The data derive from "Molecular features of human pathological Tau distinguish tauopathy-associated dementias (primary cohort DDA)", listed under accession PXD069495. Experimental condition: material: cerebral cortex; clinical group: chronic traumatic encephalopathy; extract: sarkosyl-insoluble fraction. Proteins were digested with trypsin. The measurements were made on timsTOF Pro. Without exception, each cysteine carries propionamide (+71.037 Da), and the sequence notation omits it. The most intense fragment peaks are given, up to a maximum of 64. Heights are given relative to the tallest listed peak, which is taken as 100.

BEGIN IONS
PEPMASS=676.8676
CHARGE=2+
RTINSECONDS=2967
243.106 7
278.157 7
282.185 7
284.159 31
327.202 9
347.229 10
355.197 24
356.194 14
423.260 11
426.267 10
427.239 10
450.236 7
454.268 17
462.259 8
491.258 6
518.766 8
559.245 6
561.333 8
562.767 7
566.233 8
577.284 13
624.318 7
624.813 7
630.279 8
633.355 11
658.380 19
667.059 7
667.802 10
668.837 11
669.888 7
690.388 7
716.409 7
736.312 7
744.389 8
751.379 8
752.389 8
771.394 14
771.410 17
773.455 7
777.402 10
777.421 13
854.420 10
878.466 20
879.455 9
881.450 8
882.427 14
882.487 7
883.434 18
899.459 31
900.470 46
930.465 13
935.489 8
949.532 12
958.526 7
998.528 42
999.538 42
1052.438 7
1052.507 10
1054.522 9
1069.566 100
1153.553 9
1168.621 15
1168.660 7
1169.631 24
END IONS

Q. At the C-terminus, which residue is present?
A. Lysine [K].

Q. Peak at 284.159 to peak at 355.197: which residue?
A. Difference 71.038, in line with alanine (A) (residue mass 71.037).

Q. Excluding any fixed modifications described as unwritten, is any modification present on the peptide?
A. No reportable modification.

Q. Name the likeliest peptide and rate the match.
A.
* SPVAVQNYAYLK | 99%

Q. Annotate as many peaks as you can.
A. 284.159 [b3], 327.202 [a4], 355.197 [b4], 423.260 [y3], 426.267 [a5], 450.236 [y7++], 454.268 [b5], 491.258 [y8-NH3++], 633.355 [y11++], 771.410 [y6], 882.427 [y7-NH3], 899.459 [y7], 930.465 [b9], 998.528 [y8], 999.538 [y8 M+1], 1069.566 [y9], 1168.621 [y10]